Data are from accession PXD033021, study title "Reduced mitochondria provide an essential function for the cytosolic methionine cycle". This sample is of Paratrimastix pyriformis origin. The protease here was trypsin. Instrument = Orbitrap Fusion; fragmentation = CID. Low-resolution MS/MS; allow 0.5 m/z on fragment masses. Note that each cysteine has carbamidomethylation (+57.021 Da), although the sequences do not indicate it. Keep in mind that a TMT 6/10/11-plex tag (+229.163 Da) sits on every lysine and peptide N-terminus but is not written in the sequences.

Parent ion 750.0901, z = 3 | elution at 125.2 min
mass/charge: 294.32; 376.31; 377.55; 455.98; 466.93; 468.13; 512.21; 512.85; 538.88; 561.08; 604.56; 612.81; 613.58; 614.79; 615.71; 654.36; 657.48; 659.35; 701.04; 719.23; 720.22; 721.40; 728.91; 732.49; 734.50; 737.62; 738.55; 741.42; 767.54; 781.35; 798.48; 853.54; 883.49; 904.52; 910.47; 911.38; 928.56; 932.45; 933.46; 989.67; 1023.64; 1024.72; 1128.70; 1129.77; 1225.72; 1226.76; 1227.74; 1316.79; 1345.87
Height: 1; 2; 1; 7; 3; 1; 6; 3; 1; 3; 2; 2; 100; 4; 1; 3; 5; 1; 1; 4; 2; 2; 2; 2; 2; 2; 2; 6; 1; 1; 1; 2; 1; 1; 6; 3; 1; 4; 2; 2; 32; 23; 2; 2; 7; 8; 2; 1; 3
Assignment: GVEAAPVGLPPVPPTVAEYR (fairly confident)
PTMs: only the fixed ones
Calculated monoisotopic mass: 2247.2466 Da
Error: +0.8 ppm
Matched intensity: 71%
Protein: Anaphase-promoting complex subunit 1 (PAPYR_4389, A0ABQ8UK94)
Position in protein: 343-362
Protein's organism: Paratrimastix pyriformis
Stretches of unproven order: G1-A5, P6-G8, P11-V12, T15-R20
Peak labels: y8²⁺ at 466.93, b10²⁺ at 561.08, y11-H2O²⁺ at 604.56, y11²⁺ at 613.58, b5 at 657.48, y6 at 738.55, b8 at 910.47, b8 M+1 at 911.38, y8 at 932.45, y8 M+1 at 933.46, b9 at 1023.64, b9 M+1 at 1024.72, y10 at 1128.70, y11 at 1225.72, b12 at 1316.79